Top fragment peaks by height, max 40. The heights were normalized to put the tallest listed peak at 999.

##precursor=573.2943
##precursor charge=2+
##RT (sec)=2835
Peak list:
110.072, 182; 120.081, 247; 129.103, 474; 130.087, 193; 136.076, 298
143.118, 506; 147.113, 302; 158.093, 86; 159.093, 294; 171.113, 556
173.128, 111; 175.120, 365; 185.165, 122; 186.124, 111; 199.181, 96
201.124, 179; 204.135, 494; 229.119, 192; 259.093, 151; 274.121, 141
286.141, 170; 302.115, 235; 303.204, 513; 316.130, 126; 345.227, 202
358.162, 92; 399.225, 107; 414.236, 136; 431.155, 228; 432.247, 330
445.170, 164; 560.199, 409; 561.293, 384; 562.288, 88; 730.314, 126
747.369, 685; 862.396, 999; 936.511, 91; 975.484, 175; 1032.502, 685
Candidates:
1) LGIDWEEVGK	0.99
Modifications: none | Molecular formula: C52H80N12O17 | Monoisotopic mass: 1144.5764 Da | Matched intensity: 82% | Observed mass: 1144.574 Da
Fragment matches:
y1-H2O: 129.103
y1-NH3: 130.087
a2: 143.118
y1: 147.113
imm W: 159.093
b2: 171.113
y2-H2O: 186.124
internal ID-CO: 201.124
y2: 204.135
internal ID: 229.119
internal EE: 259.093
internal DW-CO: 274.121
internal GID: 286.141
internal DW: 302.115
y3: 303.204
internal WE: 316.130
internal EEV: 358.162
b4: 399.225
y4-H2O: 414.236
internal DWE: 431.155
y4: 432.247
internal WEE: 445.170
internal DWEE: 560.199
y5: 561.293
y6: 747.369
y7: 862.396
y8: 975.484
y9: 1032.502

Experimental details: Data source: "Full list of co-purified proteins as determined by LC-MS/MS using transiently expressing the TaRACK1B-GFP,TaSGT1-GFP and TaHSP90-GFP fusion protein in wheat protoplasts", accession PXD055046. Organism of origin: Triticum aestivum. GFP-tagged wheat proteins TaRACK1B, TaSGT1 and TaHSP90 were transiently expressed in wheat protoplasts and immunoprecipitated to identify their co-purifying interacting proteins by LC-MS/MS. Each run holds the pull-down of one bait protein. Recorded for this sample: material: protoplasts; genotype: transient expression of TaSGT1-GFP; treatment: bait TaSGT1-GFP; time: 16 h after transfection; extract: immunoprecipitation eluate. The enzyme used for digestion was trypsin. Note that fragmentation was by HCD.